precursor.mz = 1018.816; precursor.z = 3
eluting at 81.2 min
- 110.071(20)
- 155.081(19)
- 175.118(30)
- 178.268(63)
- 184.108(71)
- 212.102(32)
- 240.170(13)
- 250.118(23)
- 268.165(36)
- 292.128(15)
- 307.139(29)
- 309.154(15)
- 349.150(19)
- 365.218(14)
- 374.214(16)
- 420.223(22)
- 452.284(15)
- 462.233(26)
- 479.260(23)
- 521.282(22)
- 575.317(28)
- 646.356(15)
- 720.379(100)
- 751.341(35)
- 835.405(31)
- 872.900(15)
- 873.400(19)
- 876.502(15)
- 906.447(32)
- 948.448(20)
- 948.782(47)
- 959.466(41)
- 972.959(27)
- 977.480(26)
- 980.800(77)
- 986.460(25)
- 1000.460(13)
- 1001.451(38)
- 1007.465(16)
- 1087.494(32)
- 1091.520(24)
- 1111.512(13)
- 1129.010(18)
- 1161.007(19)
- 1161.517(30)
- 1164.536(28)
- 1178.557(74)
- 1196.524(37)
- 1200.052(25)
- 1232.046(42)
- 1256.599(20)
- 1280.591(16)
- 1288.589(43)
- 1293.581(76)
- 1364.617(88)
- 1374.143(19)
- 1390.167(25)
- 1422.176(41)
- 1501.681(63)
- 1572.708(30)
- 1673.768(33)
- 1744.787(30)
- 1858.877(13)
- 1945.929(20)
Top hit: NPPGILAAM(ox)NDSIATAHADSNAADQAFAQR
ID confidence: 99%
Elemental formula: C127H200N40O46S | Monoisotopic mass: 3053.4261 Da | Share of listed intensity explained: 83% | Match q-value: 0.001 | Observed mass: 3053.426 Da | Order not shown by the fragments: G4-I5, L6-A7, N10-D11, S12-I13, A28-Q29
Fragment annotation: 110.07: imm(H), 155.08: int PG, 175.12: y1, 184.11: a2, 212.10: b2, 268.17: int PGI, 292.13: b3-NH3, 309.15: b3, 349.15: b4-NH3, 365.22: int PPGI, 374.21: y3, 452.28: int PGILA, 462.23: b5-NH3, 479.26: b5, 521.28: y4, 575.32: b6-NH3, 646.36: b7-NH3, 720.38: y6, 751.34: y14²⁺, 835.41: y7, 872.90: y17²⁺, 873.40: y17²⁺ isotope, 906.45: y8, 948.45: y28³⁺, 948.78: y28³⁺ isotope, 959.47: y9-H2O, 972.96: y19²⁺, 977.48: y9, 980.80: y29³⁺, 1087.49: y21²⁺, 1091.52: y10, 1129.01: y22-CH4SO²⁺, 1161.01: y22²⁺, 1161.52: y11-NH3, 1164.54: y23-CH4SO²⁺, 1178.56: y11, 1196.52: y23²⁺, 1232.05: b25²⁺, 1256.60: y25-CH4SO²⁺, 1288.59: y25²⁺, 1293.58: y12, 1364.62: y13, 1390.17: y28-CH4SO²⁺, 1422.18: y28²⁺, 1501.68: y14, 1572.71: y15, 1673.77: y16, 1744.79: y17, 1858.88: b19-H2O

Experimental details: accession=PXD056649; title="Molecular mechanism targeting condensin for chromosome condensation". Sample: Saccharomyces cerevisiae. Sample details: material: recombinant Sgo1 (350-590) with Ycg1 (6-932, delta 499-555)-Brn1 (384-529); treatment: BS3 crosslinking; extract: gel band, trypsin digest. Peptides were generated by digestion with trypsin. Measurements were performed with Orbitrap Fusion Lumos as the instrument.